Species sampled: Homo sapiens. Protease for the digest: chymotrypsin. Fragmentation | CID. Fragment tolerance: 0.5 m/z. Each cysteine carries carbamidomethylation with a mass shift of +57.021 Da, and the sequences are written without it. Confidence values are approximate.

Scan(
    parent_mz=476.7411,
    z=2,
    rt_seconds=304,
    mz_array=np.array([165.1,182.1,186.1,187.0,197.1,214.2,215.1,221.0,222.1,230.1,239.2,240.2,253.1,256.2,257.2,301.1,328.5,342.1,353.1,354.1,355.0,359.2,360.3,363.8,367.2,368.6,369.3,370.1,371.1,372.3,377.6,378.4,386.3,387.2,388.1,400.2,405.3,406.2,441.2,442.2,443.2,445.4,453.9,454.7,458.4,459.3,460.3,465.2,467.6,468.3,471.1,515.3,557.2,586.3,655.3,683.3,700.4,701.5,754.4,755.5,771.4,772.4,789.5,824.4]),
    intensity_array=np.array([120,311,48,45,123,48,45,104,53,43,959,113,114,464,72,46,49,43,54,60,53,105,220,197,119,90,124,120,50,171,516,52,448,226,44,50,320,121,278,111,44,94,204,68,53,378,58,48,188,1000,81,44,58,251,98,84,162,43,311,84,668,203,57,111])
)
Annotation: y1 +Y 182.1 | y2 +A 253.1 | y3 +N 367.2 | y7 824.4 | b2 +KK 257.2 | b3 +D 372.3 | b5 +VD 586.3 | b6 +N 700.4 | b7 +A 771.4 | b7^2 386.3 | y4-17 465.2 | b2-18 239.2 | b3-18 354.1 | b6-17 683.3 | b7-17 754.4 | b6 iso1 701.5 | b7-17 iso1 755.5 | b7 iso1 772.4
Rank 1: KKDVDNAY (prob. 99%)
Monoisotopic mass: 951.4662 Da; Precursor error: +1.6 ppm; Protein match: Keratin, type II cytoskeletal 2 epidermal (KRT2, P35908); Location: 286-293; Species: Homo sapiens; Measured neutral mass: 951.468 Da